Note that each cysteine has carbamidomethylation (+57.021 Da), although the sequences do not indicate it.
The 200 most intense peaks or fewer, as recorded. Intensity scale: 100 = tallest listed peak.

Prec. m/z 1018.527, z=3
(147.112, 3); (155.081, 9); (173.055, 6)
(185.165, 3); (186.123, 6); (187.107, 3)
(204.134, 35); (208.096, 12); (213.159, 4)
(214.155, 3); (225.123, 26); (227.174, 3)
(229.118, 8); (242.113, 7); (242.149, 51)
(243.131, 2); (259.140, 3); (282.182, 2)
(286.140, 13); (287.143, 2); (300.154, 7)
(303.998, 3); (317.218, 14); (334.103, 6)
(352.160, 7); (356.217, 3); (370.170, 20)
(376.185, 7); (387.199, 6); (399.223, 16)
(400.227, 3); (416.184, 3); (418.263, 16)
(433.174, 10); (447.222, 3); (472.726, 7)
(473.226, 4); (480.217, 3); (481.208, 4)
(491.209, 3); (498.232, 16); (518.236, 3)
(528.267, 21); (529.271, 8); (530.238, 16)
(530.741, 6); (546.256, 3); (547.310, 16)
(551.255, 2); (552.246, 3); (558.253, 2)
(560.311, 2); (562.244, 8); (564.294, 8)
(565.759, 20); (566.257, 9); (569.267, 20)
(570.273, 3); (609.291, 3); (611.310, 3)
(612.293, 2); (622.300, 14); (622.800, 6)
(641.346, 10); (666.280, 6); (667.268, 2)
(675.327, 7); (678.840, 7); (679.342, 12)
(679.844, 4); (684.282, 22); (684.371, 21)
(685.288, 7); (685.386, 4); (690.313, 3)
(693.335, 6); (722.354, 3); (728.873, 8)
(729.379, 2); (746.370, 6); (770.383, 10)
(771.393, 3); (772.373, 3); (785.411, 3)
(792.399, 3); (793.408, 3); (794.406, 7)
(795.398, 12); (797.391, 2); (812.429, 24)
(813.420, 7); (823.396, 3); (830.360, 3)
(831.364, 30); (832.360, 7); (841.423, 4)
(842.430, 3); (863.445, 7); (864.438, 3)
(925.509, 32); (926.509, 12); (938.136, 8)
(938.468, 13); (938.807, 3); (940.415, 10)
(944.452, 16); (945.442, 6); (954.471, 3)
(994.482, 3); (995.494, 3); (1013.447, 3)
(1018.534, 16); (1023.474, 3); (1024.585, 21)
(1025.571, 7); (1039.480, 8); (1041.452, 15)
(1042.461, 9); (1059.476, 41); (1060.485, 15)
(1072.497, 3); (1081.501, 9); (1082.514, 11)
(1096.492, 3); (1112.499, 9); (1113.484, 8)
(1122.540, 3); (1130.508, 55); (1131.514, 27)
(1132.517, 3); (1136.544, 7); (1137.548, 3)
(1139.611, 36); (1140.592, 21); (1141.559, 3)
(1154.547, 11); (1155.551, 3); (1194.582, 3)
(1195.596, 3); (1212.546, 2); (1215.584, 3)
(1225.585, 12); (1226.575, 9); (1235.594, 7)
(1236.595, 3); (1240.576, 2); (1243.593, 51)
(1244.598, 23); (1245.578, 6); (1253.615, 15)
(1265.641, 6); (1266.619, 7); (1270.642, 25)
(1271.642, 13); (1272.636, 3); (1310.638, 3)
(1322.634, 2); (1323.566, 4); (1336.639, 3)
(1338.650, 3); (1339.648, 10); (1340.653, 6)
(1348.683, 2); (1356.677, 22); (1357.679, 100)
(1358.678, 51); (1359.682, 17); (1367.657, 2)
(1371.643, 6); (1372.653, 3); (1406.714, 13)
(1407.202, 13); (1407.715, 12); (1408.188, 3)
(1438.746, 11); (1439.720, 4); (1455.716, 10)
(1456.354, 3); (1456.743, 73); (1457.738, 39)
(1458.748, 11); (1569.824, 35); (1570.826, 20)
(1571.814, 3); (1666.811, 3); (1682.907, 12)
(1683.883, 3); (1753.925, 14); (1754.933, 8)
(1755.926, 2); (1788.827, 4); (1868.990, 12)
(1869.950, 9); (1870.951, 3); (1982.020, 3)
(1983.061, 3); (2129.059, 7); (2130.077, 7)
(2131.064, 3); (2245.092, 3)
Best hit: IQPGSQQADFLDALIVSMDVIQHETIGK
P(correct): 99%
Other contenders: none
Modified residues: none
Matched intensity: 50%
Bonds covered: 20 of 27
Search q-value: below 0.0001
Order not fixed by the main ion series: I1-Q2, P3-Q6, Q7-F10
Peak annotations: 147.112 -> y1; 155.081 -> internal-PG; 185.165 -> internal-IV-28; 186.123 -> y2-18; 187.107 -> y2-17; 204.134 -> y2; 213.159 -> internal-IV; 214.155 -> a2; 225.123 -> b2-17; 227.174 -> internal-LI; 229.118 -> internal-LD; 242.113 -> internal-PGS; 242.149 -> b2; 300.154 -> internal-LDA; 317.218 -> y3; 334.103 -> internal-SMD; 370.170 -> internal-QPGS; 376.185 -> internal-DFL; 418.263 -> y4; 433.174 -> internal-VSMD; 447.222 -> internal-ADFL; 498.232 -> internal-PGSQQ; 547.310 -> y5; 569.267 -> internal-PGSQQA; 570.273 -> internal-PGSQQA M+1; 611.310 -> b6; 679.342 -> y12^2; 679.844 -> y12^2 M+1; 684.371 -> y6; 722.354 -> b7-17; 728.873 -> y13^2; 729.379 -> y13^2 M+1; 785.411 -> y14^2; 792.399 -> b8-18; 793.408 -> b8-18 M+1; 794.406 -> y7-18; 795.398 -> y7-17; 812.429 -> y7; 925.509 -> y8; 926.509 -> y8 M+1; 1024.585 -> y9; 1072.497 -> b10; 1139.611 -> y10; 1253.615 -> y11-17; 1270.642 -> y11; 1271.642 -> y11 M+1; 1272.636 -> y11 M+2; 1339.648 -> y12-18; 1340.653 -> y12-18 M+1; 1357.679 -> y12; 1358.678 -> y12 M+1; 1359.682 -> y12 M+2; 1371.643 -> b13; 1372.653 -> b13 M+1; 1406.714 -> y26^2; 1438.746 -> y13-18; 1439.720 -> y13-17; 1456.743 -> y13; 1457.738 -> y13 M+1; 1458.748 -> y13 M+2; 1569.824 -> y14; 1570.826 -> y14 M+1; 1682.907 -> y15; 1753.925 -> y16; 1754.933 -> y16 M+1; 1755.926 -> y16 M+2; 1868.990 -> y17; 2129.059 -> b20; 2130.077 -> b20 M+1; 2131.064 -> b20 M+2

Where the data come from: organism=Homo sapiens. Sample conditions: material: primary meningeal cells; extract: tryptic digest, total proteome. Peptides were produced with trypsin as the protease. Data acquired on Q Exactive HF.